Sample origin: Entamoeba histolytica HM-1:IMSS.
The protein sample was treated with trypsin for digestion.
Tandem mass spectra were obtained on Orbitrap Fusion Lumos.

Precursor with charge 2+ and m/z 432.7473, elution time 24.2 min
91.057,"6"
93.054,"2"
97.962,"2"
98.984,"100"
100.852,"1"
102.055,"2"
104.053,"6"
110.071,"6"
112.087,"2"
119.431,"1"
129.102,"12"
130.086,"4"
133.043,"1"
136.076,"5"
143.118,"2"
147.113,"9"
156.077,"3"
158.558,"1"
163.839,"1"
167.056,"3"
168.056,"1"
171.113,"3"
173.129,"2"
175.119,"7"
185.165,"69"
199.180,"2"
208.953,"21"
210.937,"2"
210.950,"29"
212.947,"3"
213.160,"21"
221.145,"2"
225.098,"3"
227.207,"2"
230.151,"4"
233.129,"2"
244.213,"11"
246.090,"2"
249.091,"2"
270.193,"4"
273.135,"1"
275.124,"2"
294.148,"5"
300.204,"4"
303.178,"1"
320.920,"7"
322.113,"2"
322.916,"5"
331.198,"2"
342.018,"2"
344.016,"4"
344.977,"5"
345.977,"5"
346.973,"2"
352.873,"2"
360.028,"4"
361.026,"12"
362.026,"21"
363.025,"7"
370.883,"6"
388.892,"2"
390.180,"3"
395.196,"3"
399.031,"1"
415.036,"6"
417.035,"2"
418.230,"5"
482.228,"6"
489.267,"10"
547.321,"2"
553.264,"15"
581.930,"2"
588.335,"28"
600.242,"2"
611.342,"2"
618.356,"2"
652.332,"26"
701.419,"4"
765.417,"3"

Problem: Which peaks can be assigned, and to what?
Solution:
185.17 a2
588.34 y6-64
652.33 y6
213.16 b2
553.26 y5
129.10 y1-18
489.27 y5-64
147.11 y1
482.23 y4
104.05 immonium M
294.15 y2
418.23 y4-64
130.09 y1-17
230.15 y2-64
701.42 y7-64
395.20 y3
765.42 y7
331.20 y3-64

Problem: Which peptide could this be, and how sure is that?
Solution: {"VIVASTM[Oxidation]K": "firm, 99%"}

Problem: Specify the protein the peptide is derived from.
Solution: C2 NT-type domain-containing protein (EHI_169670, C4M8U8), residues 670 to 677.

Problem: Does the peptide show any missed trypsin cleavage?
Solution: None were missed.

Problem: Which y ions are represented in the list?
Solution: y1, y2, y3, y4, y5, y6 and y7.

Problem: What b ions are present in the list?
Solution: b2.